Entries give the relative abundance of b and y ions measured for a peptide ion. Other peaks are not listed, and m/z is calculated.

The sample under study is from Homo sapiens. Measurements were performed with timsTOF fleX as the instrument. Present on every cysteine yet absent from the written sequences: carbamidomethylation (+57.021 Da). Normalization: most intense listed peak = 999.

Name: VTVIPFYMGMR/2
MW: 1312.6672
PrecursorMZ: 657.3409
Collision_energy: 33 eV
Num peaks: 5
657.285 669 y5
804.353 182 y6
901.406 999 y7
1014.490 478 y8
1113.558 426 y9

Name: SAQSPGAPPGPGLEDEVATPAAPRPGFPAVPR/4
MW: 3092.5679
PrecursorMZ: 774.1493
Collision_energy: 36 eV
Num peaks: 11
850.405 347 b10
866.978 777 y17++
924.492 569 y18++
947.458 985 b11
989.013 999 y19++
1004.480 486 b12
1045.555 680 y20++
1074.066 846 y21++
1117.564 624 b13
1122.592 236 y22++
1127.559 500 b24++

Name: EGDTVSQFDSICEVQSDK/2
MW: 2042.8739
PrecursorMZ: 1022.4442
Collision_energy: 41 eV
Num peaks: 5
865.372 969 y7
978.456 818 y8
979.400 303 b9
1065.488 666 y9
1180.515 999 y10